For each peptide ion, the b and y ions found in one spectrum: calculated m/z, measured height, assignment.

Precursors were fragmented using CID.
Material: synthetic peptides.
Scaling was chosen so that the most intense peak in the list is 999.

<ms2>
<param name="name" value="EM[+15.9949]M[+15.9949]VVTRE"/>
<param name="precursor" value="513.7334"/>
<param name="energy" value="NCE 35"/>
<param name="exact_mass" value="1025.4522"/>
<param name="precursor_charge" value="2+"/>
<productMz>148.060 277.085 304.162 375.694 405.209 424.121 440.207 449.212 504.278 523.189 603.346 622.258 750.381 879.406</productMz>
<intensity>15 45 318 151 939 15 333 61 999 30 197 61 151 30</intensity>
<ann>"y1" "b2" "y2" "y6(2+)" "y3" "b3" "b7(2+)" "y7(2+)" "y4" "b4" "y5" "b5" "y6" "b7"</ann>
</ms2>

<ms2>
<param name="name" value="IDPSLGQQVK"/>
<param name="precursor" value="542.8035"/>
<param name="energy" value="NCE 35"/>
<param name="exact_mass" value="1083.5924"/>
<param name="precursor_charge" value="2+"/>
<productMz>229.118 413.203 428.748 486.261 502.298 526.287 559.320 672.404 759.436 856.489 938.494</productMz>
<intensity>40 20 999 50 10 70 70 20 20 130 40</intensity>
<ann>"b2" "b4" "y8(2+)" "y9(2+)" "y4" "b5" "y5" "y6" "y7" "y8" "b9"</ann>
</ms2>

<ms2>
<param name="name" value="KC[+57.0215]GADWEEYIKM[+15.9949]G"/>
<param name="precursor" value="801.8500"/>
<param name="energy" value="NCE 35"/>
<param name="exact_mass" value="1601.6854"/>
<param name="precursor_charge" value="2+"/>
<productMz>289.133 351.170 417.191 424.174 464.254 532.218 570.227 626.769 627.317 629.276 690.816 718.298 737.802 756.360 764.334</productMz>
<intensity>77 461 38 38 192 615 77 77 307 77 77 154 615 423 999</intensity>
<ann>"b2" "y3" "b4" "b7(2+)" "y4" "b5" "b9(2+)" "b10(2+)" "y5" "y10(2+)" "b11(2+)" "b6" "y12(2+)" "y6" "b12(2+)"</ann>
</ms2>

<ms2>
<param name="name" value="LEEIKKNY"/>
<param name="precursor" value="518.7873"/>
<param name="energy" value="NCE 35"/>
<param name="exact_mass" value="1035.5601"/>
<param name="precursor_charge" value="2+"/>
<productMz>182.081 243.134 296.124 307.181 333.203 371.229 372.177 397.724 424.219 428.250 462.245 485.261 552.314 613.356 665.398 741.451 794.441 855.493 923.483</productMz>
<intensity>73 770 125 21 21 73 448 541 260 635 603 156 427 166 468 270 999 52 104</intensity>
<ann>"y1" "b2" "y2" "b5(2+)" "y5(2+)" "b6(2+)" "b3" "y6(2+)" "y3" "b7(2+)" "y7(2+)" "b4" "y4" "b5" "y5" "b6" "y6" "b7" "y7"</ann>
</ms2>

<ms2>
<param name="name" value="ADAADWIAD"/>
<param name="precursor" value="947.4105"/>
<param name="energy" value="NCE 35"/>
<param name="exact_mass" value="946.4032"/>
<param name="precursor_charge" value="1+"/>
<productMz>444.173 504.245 619.272 630.252 690.309 743.336 761.346 814.373</productMz>
<intensity>60 50 20 230 30 999 210 579</intensity>
<ann>"b5" "y4" "y5" "b6" "y6" "b7" "y7" "b8"</ann>
</ms2>

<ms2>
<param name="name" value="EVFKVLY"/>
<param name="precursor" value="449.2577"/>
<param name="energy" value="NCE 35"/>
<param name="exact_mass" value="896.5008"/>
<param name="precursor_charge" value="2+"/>
<productMz>182.081 229.118 295.165 335.202 358.721 376.187 394.234 522.329 603.350 669.397 716.434</productMz>
<intensity>999 46 154 123 123 31 338 184 46 184 184</intensity>
<ann>"y1" "b2" "y2" "y5(2+)" "b6(2+)" "b3" "y3" "y4" "b5" "y5" "b6"</ann>
</ms2>

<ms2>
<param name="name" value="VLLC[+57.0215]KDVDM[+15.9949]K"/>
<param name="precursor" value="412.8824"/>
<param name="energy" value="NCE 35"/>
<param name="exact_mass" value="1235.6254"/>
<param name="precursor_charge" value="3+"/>
<productMz>213.160 294.148 456.202 472.250 512.744 545.767 569.286</productMz>
<intensity>90 70 40 30 999 20 100</intensity>
<ann>"b2" "y2" "y7(2+)" "b8(2+)" "y8(2+)" "b9(2+)" "y9(2+)"</ann>
</ms2>

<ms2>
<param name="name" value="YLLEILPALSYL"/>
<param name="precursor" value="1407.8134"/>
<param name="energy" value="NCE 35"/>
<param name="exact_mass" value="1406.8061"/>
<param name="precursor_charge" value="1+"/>
<productMz>495.281 519.281 566.318 632.365 663.371 745.449 776.455 842.502 889.539 913.539 1018.582 1026.623 1113.655 1131.666 1276.719</productMz>
<intensity>60 10 20 100 959 330 380 40 50 639 40 999 619 40 519</intensity>
<ann>"y4" "b4" "y5" "b5" "y6" "b6" "y7" "b7" "y8" "b8" "y9" "b9" "b10" "y10" "b11"</ann>
</ms2>

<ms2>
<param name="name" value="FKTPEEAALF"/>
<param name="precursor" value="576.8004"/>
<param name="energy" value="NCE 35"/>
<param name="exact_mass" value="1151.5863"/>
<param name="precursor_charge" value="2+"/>
<productMz>166.086 276.171 279.170 350.207 366.682 377.218 402.200 421.245 437.719 474.271 494.261 503.266 550.287 603.314 679.330 732.356 776.383 803.393 874.430 877.430 987.515</productMz>
<intensity>80 260 200 40 10 130 10 50 200 30 999 60 60 60 20 70 180 110 490 410 579</intensity>
<ann>"y1" "b2" "y2" "y3" "b6(2+)" "b3" "b7(2+)" "y4" "b8(2+)" "b4" "b9(2+)" "y9(2+)" "y5" "b5" "y6" "b6" "y7" "b7" "b8" "y8" "b9"</ann>
</ms2>

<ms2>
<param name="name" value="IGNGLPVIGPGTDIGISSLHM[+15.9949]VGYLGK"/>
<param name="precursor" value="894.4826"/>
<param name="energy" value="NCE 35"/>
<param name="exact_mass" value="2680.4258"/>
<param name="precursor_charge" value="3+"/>
<productMz>455.261 821.488 882.453 930.980 959.491 1016.033 1114.093 1199.146</productMz>
<intensity>30 20 10 60 170 60 999 10</intensity>
<ann>"b5" "b9" "y17(2+)" "y18(2+)" "y19(2+)" "y20(2+)" "y22(2+)" "y24(2+)"</ann>
</ms2>

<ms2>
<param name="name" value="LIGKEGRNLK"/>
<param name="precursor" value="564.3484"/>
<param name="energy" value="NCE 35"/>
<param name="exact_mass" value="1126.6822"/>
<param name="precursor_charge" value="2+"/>
<productMz>227.175 358.706 374.240 377.732 412.292 422.754 434.754 451.264 491.296 507.806 530.341 541.334 587.362 598.356 716.405 754.457 844.500 868.500 901.521 981.584</productMz>
<intensity>89 22 44 22 44 111 67 999 222 355 22 311 200 22 333 44 44 67 444 155</intensity>
<ann>"b2" "y6(2+)" "y3" "b7(2+)" "b4" "y7(2+)" "b8(2+)" "y8(2+)" "b9(2+)" "y9(2+)" "y4" "b5" "y5" "b6" "y6" "b7" "y7" "b8" "y8" "b9"</ann>
</ms2>

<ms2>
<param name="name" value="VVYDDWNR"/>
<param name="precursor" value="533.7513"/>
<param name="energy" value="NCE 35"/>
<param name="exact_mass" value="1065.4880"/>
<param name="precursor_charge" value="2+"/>
<productMz>175.119 199.144 289.162 362.207 434.683 475.241 477.234 484.217 590.268 592.261 705.295 778.341 868.358 892.384 967.427</productMz>
<intensity>10 200 20 30 210 260 30 20 60 30 150 10 999 10 20</intensity>
<ann>"y1" "b2" "y2" "b3" "y6(2+)" "y3" "b4" "y7(2+)" "y4" "b5" "y5" "b6" "y6" "b7" "y7"</ann>
</ms2>